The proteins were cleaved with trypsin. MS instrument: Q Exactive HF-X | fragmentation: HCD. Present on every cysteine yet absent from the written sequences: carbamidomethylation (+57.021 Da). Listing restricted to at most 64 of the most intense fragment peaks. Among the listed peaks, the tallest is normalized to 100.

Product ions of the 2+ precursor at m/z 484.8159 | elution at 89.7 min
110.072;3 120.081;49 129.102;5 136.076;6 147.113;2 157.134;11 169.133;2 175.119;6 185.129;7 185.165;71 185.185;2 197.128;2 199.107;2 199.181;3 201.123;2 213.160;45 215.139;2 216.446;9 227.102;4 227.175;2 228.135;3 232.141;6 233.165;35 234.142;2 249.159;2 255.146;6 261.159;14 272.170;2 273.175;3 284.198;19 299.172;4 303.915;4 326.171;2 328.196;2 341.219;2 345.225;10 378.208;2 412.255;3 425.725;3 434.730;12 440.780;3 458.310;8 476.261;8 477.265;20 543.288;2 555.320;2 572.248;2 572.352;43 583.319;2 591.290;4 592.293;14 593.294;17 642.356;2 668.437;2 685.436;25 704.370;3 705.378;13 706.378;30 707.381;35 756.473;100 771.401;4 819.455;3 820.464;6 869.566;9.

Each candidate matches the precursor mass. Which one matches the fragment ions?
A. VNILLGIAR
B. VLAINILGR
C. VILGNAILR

B, that is, VLAINILGR.

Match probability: 99%
Peak assignments: internal-LA-CO = 157.134 | y1 = 175.119 | internal-LA = 185.129 | a2 = 185.165 | internal-IL-CO = 199.181 | b2 = 213.160 | internal-IL = 227.175 | internal-IN = 228.135 | y2 = 232.141 | b3 = 284.198 | internal-AIN = 299.172 | y3-NH3 = 328.196 | internal-INI = 341.219 | y3 = 345.225 | internal-LAIN = 412.255 | y4 = 458.310 | y5-NH3 = 555.320 | y5 = 572.352 | y6 = 685.436 | y7 = 756.473